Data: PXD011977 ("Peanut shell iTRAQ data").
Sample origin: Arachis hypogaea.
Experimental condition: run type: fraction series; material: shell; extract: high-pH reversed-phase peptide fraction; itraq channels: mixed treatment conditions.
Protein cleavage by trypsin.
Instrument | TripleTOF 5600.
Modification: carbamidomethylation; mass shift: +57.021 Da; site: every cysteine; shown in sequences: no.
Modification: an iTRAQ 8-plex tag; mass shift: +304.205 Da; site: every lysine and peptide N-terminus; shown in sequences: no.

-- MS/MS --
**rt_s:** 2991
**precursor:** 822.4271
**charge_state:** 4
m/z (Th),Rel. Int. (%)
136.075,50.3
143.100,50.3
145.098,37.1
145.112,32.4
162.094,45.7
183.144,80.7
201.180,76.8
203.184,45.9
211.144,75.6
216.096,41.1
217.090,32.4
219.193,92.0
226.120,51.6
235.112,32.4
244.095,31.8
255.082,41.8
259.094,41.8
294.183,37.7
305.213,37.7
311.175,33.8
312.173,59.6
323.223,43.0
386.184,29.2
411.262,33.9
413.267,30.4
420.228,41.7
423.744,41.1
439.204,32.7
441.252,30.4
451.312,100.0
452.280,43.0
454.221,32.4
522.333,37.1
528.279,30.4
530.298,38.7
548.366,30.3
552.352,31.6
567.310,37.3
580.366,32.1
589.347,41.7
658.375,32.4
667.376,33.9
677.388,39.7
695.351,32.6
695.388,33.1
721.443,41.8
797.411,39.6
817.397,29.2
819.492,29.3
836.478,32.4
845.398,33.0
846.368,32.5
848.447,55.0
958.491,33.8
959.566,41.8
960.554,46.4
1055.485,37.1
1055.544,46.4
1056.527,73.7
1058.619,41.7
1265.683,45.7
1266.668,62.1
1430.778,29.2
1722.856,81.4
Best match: FHSIGIVSEDFGEVVTPLPLNENQNAR [90%]
Modifications: only the fixed ones | Formula: C139[13C]7H228N39[15N]O46 | Calculated monoisotopic mass: 3285.6937 Da | Error: -4.4 ppm | Matched intensity: 16% | Bonds covered: 9 of 26 | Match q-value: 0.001 | Species: Arachis hypogaea | Precursor neutral mass: 3285.679 Da
Identified fragments:
845.398  y7
1265.683  y11
452.280  b1 +F
589.347  b2 +H
423.744  b5^2+ +SIG
959.566  b6 +I
1058.619  b7 +V
797.411  b12^2+
1722.856  b13 +E
305.213  cleaved tag